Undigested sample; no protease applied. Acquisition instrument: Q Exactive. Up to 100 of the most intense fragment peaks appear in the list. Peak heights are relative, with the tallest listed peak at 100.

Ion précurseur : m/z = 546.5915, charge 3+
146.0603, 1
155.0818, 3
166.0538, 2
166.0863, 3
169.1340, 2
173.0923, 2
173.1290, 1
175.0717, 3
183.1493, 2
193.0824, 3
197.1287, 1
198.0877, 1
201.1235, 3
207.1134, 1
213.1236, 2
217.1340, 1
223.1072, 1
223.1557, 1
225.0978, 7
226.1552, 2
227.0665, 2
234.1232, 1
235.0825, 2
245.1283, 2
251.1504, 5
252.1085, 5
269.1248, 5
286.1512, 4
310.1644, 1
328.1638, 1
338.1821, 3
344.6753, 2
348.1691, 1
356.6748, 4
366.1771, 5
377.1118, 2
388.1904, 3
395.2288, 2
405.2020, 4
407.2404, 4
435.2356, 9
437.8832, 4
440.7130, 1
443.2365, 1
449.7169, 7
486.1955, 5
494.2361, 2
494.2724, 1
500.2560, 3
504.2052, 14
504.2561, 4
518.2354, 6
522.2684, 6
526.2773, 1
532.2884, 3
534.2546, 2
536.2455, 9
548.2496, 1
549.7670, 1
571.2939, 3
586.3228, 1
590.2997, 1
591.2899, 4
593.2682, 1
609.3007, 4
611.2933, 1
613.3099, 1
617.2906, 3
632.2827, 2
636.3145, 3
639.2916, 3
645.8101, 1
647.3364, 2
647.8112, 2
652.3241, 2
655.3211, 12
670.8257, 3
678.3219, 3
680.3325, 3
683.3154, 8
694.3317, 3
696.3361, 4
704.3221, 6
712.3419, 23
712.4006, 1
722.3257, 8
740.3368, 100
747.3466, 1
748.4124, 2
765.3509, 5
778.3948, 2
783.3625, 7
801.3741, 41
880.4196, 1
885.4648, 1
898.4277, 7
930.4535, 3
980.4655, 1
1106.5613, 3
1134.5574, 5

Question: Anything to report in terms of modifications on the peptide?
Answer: The answer is no.

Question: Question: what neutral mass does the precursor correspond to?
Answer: It comes to 1636.753 Da, via (m/z − 1.00728) × 3.

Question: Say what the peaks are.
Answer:
155.08  int(GP)
173.13  int(SI-CO)
175.07  y2-H2O
193.08  y2
201.12  int(SI)
223.16  int(IH-CO)
225.10  int(HS)
251.15  int(IH)
269.12  b2-NH3
286.15  b2
338.18  int(SIH)
395.23  int(PPSI)
435.24  int(PSIH)
440.71  y9-H2O^2
449.72  y9^2
486.20  y5-H2O
504.21  y5
518.24  b4-H2O
522.27  int(PSIHS)
532.29  int(PPSIH)
536.25  b4
609.30  int(PSIHSS)
617.29  y6
636.31  b11^2
655.32  a5
670.83  b12-H2O^2
683.32  b5
704.32  y7
712.34  a6
722.33  b6-H2O
740.34  b6
783.36  y8-H2O
801.37  y8
880.42  y9-H2O
898.43  y9
1106.56  a10
1134.56  b10

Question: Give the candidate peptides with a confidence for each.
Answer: ERYSFGPPSIHSSSS [0.99]